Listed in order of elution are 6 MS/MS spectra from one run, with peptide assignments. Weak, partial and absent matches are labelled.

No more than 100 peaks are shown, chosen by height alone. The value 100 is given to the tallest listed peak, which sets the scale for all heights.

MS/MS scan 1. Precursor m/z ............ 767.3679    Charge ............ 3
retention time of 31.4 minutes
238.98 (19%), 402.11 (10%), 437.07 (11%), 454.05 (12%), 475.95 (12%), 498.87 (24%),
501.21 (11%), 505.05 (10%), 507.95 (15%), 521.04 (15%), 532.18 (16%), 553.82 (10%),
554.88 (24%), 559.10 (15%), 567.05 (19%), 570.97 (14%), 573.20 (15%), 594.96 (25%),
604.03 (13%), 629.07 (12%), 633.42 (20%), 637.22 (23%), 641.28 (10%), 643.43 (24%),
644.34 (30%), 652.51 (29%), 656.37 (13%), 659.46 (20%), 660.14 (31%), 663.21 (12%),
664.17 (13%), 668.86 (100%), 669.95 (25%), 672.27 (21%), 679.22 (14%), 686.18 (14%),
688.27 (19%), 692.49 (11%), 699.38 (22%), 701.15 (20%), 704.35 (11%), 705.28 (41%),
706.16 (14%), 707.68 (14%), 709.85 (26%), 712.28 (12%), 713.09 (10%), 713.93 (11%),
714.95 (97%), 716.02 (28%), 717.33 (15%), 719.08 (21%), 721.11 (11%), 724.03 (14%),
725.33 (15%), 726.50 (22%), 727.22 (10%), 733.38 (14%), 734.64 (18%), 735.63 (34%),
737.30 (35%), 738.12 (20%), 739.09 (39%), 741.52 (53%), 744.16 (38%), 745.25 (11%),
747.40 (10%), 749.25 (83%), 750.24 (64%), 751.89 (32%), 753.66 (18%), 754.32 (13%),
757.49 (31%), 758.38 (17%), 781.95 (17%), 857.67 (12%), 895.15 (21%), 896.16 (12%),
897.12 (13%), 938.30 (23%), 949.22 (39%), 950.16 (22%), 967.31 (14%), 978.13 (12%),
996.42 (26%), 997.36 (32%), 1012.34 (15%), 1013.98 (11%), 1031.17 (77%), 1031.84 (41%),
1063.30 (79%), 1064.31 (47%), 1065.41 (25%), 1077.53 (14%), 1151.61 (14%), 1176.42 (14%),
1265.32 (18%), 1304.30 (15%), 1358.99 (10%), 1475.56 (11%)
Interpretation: THYPAQQGEYQPQQPVYHK at M+1
Match confidence: 55%
Other candidates: -
Precursor neutral mass: 2299.082 Da (M+1 peak)
Identified fragments: b2 = 238.98, b3 = 402.11, y5 = 643.43, y10^2 = 644.34, b11^2 = 652.51, b12^2 = 701.15, y12^2 = 737.30, y16^2 = 949.22, y8 = 996.42, b9 = 1012.34, y17^2 = 1031.17

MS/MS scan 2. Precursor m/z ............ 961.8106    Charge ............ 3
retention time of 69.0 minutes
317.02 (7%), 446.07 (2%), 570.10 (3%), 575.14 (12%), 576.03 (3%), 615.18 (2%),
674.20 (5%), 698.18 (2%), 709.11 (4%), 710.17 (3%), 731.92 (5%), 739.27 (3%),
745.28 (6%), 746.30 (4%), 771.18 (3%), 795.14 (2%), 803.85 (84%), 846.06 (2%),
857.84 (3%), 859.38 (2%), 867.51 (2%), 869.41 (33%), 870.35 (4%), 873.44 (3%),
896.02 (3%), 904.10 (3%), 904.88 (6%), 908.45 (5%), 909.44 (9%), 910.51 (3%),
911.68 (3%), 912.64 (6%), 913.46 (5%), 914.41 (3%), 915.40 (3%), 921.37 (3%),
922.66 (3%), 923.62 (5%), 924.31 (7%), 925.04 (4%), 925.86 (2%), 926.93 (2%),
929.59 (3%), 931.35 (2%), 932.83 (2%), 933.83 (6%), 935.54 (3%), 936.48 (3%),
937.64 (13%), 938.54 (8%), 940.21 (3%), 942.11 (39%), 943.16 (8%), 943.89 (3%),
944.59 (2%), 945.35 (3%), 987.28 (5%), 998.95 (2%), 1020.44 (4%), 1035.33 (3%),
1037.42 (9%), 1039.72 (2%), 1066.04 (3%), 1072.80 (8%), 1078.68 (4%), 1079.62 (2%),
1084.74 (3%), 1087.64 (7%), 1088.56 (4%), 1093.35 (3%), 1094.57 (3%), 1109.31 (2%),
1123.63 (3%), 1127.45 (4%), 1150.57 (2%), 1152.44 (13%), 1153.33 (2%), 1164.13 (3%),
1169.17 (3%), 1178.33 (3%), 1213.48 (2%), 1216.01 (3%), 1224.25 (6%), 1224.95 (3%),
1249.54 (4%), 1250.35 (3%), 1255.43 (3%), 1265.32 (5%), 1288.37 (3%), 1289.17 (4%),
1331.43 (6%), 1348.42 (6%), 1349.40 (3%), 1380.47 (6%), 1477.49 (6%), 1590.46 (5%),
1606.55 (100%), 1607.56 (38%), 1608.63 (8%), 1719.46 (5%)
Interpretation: GMQVHIQQIGPGMVQQIQTVC[Carbamidomethyl]IEC[Carbamidomethyl]K at M+1
Match confidence: 85%
Other candidates: -
Precursor neutral mass: 2882.410 Da (M+1 peak)
Identified fragments: b3 = 317.02, y15^2 = 896.02, y7 = 909.44, y7 M+1 = 910.51, b17^2 = 923.62, y8 = 1037.42, b20^2 = 1087.64, y9 = 1150.57, b22^2 = 1224.25

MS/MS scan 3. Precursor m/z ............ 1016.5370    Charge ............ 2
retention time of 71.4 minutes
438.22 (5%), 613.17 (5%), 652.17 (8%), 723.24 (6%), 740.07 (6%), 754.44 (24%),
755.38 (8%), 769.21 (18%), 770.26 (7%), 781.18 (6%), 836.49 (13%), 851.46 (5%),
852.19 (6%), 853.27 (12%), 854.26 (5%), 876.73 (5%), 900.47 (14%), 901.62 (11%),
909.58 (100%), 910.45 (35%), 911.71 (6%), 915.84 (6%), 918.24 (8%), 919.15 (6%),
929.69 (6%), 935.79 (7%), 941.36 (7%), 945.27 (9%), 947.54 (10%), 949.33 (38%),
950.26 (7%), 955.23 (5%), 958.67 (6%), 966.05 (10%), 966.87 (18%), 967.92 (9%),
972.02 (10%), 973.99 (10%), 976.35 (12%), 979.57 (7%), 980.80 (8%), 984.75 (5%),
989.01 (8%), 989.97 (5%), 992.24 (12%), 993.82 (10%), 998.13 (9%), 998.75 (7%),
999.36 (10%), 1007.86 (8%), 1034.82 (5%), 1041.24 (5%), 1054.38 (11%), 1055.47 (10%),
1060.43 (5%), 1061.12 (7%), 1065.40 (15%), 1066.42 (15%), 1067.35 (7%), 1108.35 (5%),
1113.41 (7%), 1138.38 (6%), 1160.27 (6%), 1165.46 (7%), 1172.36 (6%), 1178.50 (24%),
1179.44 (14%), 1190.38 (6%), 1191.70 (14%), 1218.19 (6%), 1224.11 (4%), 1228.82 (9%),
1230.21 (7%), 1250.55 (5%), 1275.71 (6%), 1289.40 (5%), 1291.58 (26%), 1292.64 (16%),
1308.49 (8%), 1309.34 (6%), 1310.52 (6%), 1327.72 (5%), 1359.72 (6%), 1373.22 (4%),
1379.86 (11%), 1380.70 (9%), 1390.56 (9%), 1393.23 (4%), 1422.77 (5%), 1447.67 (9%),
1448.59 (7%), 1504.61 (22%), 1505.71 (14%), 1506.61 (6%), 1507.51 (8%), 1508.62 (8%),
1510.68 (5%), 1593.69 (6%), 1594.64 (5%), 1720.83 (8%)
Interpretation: VNPCIGGVILFHETLYEK
Match confidence: 99%
Other candidates: -
Precursor neutral mass: 2031.059 Da
Identified fragments: a7 = 613.17, b8-NH3 = 723.24, b9-NH3 = 836.49, b9 = 853.27, b9 M+1 = 854.26, y16^2 = 909.58, b10-NH3 = 949.33, b10-NH3 M+1 = 950.26, y17^2 = 966.87, b11 = 1113.41, b12 = 1250.55, b13 = 1379.86, b13 M+1 = 1380.70, b15 = 1593.69, b15 M+1 = 1594.64

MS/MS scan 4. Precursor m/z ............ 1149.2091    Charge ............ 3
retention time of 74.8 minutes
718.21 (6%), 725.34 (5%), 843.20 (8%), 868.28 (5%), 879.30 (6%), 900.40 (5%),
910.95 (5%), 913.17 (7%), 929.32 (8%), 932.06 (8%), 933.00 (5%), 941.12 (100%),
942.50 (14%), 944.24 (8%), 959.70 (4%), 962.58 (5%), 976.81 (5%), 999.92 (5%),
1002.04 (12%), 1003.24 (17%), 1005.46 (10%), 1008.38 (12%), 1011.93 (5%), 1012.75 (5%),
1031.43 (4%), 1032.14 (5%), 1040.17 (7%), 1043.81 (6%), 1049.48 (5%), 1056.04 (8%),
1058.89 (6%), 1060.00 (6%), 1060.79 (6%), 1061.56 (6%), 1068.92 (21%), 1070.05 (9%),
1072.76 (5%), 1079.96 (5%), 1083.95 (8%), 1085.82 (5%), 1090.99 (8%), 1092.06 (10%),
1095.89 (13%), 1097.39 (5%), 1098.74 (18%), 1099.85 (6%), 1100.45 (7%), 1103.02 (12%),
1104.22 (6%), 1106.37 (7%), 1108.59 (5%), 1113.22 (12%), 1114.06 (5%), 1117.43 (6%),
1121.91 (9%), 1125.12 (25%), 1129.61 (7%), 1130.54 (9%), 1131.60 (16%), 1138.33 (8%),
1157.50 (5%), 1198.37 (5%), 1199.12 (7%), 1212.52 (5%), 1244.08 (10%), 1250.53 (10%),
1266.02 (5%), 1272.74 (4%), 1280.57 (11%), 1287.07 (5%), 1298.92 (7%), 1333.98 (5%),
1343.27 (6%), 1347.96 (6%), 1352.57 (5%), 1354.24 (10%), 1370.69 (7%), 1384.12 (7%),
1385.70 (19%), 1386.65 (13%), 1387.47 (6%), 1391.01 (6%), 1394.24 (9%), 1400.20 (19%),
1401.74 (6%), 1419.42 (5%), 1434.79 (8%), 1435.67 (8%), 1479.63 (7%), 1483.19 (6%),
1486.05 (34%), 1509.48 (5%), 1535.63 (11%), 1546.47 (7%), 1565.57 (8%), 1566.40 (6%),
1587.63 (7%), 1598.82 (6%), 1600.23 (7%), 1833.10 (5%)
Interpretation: none found
Precursor neutral mass: 3444.605 Da

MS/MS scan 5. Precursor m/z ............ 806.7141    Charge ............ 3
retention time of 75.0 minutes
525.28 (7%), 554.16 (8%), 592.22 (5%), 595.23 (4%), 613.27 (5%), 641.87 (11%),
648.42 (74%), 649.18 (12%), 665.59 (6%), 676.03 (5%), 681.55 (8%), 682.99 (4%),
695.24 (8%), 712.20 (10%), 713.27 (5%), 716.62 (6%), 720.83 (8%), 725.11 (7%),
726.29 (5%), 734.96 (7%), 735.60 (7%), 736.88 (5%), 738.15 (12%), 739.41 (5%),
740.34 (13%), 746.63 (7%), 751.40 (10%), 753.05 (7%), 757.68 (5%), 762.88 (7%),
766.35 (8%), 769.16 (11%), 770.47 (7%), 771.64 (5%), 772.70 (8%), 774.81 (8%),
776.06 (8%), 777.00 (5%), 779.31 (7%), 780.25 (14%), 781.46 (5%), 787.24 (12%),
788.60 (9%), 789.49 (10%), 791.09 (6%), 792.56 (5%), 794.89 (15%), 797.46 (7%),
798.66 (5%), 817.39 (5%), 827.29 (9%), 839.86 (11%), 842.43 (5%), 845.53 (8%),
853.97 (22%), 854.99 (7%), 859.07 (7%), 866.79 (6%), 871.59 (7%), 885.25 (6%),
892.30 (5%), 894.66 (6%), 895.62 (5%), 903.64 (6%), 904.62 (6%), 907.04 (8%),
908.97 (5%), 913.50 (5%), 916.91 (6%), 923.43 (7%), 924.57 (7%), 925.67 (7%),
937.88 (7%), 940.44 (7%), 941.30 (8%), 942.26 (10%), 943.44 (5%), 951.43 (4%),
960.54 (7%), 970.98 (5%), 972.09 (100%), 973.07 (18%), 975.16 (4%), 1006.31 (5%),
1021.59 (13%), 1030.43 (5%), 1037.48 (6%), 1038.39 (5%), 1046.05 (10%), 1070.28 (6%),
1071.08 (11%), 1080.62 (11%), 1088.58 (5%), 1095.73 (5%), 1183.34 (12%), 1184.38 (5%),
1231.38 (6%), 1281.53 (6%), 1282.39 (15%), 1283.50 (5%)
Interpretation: NNVATLVFTQVDSSDSGEYICR
Match confidence: 99%
Other candidates: -
Precursor neutral mass: 2417.120 Da
Identified fragments: y4 = 554.16, b6 = 613.27, b7 = 712.20, b7 M+1 = 713.27, y6 = 740.34, y14^2 = 780.25, y7 = 827.29, b16^2 = 839.86, y15^2 = 853.97, y8 = 942.26, y19^2 = 1046.05, b20^2 = 1071.08, b10 = 1088.58, y11 = 1231.38

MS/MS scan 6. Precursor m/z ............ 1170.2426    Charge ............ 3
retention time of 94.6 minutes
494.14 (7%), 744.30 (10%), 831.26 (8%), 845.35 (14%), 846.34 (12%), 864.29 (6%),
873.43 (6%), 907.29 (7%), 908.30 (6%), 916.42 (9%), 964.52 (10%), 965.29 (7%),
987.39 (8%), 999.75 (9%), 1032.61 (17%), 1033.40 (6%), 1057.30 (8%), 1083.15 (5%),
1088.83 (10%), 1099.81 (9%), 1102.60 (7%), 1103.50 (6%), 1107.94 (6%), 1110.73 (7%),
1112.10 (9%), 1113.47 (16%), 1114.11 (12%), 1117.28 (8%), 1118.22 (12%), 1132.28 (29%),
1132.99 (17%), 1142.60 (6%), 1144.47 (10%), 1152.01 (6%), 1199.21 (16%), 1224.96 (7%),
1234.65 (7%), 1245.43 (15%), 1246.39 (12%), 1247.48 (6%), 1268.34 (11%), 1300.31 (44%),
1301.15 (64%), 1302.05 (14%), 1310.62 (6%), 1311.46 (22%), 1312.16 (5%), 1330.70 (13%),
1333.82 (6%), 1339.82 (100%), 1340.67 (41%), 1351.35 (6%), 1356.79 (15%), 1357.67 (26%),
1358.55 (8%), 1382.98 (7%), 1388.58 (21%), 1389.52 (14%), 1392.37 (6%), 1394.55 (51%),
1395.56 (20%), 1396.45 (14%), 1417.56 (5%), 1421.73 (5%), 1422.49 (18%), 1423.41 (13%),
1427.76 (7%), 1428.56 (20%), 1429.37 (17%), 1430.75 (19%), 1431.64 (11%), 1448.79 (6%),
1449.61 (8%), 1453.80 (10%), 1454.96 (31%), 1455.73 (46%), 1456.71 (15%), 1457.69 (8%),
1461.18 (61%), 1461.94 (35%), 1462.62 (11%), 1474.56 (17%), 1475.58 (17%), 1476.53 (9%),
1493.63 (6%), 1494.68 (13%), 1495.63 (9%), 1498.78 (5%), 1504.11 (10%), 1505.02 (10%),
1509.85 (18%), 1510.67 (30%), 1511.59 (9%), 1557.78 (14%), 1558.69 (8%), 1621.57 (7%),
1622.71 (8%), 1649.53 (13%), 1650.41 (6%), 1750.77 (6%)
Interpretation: NPPFFDIPLAPMDAVVGESADLECHVTGTQPIK
Match confidence: 85%
Other candidates: -
Precursor neutral mass: 3507.706 Da
Identified fragments: y7 = 744.30, b7 = 831.26, y16^2 = 864.29, b19^2 = 999.75, y23^2 = 1199.21, y24^2 = 1234.65, b25^2 = 1333.82, y26^2 = 1339.82, a13 = 1427.76, b13 = 1455.73, b13 M+1 = 1456.71, b28^2 = 1462.62, y14-NH3 = 1494.68, y14-NH3 M+1 = 1495.63, a14 = 1498.78, y31^2 = 1649.53

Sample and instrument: Enzyme: trypsin. The fragments were produced by CID. Low-resolution MS/MS; allow 0.5 m/z on fragment masses.